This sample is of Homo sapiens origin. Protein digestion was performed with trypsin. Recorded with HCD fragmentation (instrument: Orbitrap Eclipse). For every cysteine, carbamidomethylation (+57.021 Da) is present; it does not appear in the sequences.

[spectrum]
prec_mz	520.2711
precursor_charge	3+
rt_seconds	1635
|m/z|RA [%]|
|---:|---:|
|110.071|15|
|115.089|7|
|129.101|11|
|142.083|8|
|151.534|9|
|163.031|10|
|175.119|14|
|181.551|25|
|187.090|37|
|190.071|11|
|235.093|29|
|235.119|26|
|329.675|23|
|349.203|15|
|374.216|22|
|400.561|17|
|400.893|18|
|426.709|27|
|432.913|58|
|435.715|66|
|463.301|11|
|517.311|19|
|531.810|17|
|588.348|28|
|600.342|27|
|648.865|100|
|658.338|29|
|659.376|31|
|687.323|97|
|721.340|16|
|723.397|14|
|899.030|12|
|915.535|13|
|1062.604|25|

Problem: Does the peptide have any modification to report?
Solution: Nope.

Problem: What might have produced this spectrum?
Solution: MMPHFQKAATQLR
P(correct): 99%
Close rivals: none

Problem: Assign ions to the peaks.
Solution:
175.12 y1+
517.31 y4+
588.35 y5+
659.38 y6+
915.54 y8+
1062.60 y9+
531.81 y9++
600.34 y10++
400.56 y10+++
648.87 y11++
432.91 y11+++
235.09 a2+
110.07 immonium H
400.89 y10+++ 13C